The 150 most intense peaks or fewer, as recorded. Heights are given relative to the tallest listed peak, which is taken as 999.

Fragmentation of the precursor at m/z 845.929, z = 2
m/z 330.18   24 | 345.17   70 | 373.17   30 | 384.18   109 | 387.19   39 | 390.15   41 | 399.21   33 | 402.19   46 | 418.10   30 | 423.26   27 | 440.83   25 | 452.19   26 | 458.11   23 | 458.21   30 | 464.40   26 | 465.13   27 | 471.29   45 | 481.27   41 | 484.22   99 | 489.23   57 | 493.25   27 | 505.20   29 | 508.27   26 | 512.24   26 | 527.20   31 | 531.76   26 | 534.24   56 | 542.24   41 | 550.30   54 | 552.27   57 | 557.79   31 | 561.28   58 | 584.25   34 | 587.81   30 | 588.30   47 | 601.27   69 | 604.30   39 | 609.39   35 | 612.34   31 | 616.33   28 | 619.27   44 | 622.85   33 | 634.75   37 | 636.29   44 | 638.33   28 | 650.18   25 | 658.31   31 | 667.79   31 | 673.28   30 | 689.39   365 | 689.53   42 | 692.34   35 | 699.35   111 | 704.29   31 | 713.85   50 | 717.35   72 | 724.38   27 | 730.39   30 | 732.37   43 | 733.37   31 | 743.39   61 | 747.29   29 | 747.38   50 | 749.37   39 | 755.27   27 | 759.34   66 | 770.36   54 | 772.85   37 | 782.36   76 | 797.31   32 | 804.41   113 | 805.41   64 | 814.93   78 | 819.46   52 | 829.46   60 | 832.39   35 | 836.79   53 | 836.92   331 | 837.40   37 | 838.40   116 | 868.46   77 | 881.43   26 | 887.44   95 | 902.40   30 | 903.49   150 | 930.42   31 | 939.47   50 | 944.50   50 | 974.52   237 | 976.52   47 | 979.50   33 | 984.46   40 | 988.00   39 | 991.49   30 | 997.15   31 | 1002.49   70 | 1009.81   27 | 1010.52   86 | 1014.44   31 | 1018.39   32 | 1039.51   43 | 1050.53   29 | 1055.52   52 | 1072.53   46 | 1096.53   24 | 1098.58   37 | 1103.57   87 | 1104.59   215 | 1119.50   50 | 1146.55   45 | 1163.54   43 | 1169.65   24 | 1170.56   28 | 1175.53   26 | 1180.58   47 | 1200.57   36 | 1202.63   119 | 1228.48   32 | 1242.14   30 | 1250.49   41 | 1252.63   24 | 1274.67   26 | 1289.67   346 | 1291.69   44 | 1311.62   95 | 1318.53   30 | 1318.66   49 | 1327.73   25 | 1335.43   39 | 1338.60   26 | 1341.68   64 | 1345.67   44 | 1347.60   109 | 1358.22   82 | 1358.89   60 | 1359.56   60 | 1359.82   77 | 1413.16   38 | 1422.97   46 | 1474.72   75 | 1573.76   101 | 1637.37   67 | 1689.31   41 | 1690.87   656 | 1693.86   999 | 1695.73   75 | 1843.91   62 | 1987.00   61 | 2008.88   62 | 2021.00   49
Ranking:
- SGTGVSVEAVDPVFQAK, probability 0.99
Elemental formula: C74H119N19O26 | Theoretical neutral mass: 1689.8574 Da | Share of listed intensity explained: 25% | Bond coverage: 8 of 16 | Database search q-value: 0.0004 | Protein match: 26S proteasome non-ATPase regulatory subunit 14 (PSMD14, O00487) | Protein positions: 78-94 | Organism: Homo sapiens | Termini: one end was not made by the enzyme
Fragment ions: 345.17 (internal-TGVS) | 384.18 (b5-H2O) | 402.19 (b5) | 489.23 (b6) | 588.30 (b7) | 689.39 (y6) | 717.35 (b8) | 770.36 (b9-H2O) | 804.41 (y7) | 805.41 (y7 13C) | 836.92 (prec-H2O++) | 887.44 (b10) | 903.49 (y8) | 974.52 (y9) | 984.46 (b11-H2O) | 1103.57 (y10) | 1180.58 (b13-H2O) | 1202.63 (y11) | 1289.67 (y12) | 1345.67 (b14)

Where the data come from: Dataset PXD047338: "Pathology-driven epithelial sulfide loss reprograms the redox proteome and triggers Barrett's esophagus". Species sampled: Homo sapiens. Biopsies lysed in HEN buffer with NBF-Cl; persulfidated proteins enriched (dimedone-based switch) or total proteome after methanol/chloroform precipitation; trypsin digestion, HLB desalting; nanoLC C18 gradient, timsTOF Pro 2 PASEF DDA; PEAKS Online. Recorded for this sample: material: esophageal biopsy. Proteins were digested with trypsin. Acquisition was done on timsTOF Pro 2.